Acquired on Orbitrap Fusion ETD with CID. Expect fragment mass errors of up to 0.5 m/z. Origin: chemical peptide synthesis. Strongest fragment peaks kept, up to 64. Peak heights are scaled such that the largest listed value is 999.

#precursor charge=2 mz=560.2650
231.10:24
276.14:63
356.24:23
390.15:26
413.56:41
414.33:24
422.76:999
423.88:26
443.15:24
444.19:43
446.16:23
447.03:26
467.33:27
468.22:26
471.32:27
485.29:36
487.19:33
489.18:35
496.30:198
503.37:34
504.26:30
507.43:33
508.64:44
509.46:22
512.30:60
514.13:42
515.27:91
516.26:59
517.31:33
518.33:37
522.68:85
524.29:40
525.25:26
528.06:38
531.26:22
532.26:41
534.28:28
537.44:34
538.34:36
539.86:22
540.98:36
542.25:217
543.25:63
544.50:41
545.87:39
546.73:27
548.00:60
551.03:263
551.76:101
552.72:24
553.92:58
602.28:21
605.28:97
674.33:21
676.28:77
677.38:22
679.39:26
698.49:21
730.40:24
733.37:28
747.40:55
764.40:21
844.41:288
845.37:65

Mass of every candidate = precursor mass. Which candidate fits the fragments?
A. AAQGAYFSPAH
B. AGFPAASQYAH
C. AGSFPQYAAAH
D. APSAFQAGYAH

It's B: AGFPAASQYAH. Matched b and y ions by option: 2 for A, 14 for B, 3 for C and 6 for D.

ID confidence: 0.99
Fragment ions:
m/z 422.76: y8++
m/z 844.41: y8+
m/z 551.03: parent-H2O++
m/z 496.30: y9++
m/z 605.28: y5+
m/z 515.27: b6+
m/z 676.28: y6+
m/z 845.37: y8+ M+1
m/z 276.14: b3+
m/z 747.40: y7+
m/z 444.19: b5+
m/z 518.33: y4+
m/z 390.15: y3+
m/z 730.40: b8+
m/z 677.38: y6+ M+1
m/z 602.28: b7+